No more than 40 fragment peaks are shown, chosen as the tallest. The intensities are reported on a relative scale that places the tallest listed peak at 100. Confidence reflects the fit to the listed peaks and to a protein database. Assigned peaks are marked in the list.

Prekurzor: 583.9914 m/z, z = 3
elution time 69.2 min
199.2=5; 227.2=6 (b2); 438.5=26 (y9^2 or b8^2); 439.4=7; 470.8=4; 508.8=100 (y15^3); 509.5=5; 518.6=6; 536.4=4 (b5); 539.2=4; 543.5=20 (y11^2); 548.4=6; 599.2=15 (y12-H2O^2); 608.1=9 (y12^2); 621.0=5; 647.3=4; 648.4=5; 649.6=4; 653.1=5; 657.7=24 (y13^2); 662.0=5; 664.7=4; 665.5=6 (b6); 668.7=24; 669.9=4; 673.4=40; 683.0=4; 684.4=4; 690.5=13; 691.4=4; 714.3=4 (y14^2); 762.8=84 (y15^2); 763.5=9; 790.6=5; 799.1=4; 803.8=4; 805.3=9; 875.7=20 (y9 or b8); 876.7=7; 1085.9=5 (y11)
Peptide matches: {"PEPLVEPIPGHPAAVAR": 0.90}
Molecular formula: C80H128N22O22
Intensity explained: 62%
Bond coverage: 5 of 16
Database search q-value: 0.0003
Measured neutral mass: 1748.952 Da
Order not shown by the fragments: P1-E2, P7-R17

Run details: Sampled organism(s): Haloferax volcanii. The protease here was trypsin. Spectra were acquired by CID fragmentation; the instrument was LTQ Orbitrap Velos. Fragment masses are of low resolution, good to about 0.5 m/z.